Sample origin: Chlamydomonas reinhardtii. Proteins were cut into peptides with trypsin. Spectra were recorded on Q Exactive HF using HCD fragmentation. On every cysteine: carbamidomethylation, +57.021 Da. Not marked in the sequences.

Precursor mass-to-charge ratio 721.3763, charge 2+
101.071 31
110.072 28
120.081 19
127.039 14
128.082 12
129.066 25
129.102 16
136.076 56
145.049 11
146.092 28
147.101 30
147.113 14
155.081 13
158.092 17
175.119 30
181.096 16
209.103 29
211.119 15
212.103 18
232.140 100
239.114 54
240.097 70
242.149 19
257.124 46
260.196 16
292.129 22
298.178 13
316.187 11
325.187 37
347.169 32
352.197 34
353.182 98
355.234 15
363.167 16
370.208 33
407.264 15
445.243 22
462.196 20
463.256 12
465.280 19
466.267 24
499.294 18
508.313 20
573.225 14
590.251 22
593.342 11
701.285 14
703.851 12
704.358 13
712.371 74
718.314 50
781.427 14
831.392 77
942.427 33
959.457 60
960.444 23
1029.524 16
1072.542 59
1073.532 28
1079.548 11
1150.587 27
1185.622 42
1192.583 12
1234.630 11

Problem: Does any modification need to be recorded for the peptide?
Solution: Nope.

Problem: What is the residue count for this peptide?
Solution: Its length is 12 residues.

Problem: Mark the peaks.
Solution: y1 175.119; y2 232.140; y3 347.169; y4 462.196; y5 590.251; y6 718.314; y7 831.392; y8 959.457; y9 1072.542; y10 1185.622; b2 257.124; b3 370.208; y1-NH3 158.092; y5-NH3 573.225; y6-NH3 701.285; y8-NH3 942.427; b2-H2O 239.114; b2-NH3 240.097; b3-H2O 352.197; b3-NH3 353.182; b4-H2O 465.280; b4-NH3 466.267; b5-H2O 593.342; b10-H2O 1192.583; a1 101.071; precursor-H2O²⁺ 712.371; internal-QL 242.149; internal-QLL 355.234

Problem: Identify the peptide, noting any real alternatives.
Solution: QQLLQLQQDDGR
Confidence: very high, 99%

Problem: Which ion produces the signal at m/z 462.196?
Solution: mz=462.196; ion=y4; description=the last 4 residues (DDGR), charge 1+

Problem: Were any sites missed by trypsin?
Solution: No missed cleavages.

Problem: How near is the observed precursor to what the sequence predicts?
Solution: Calc. m/z 721.3733, error +4.1 ppm.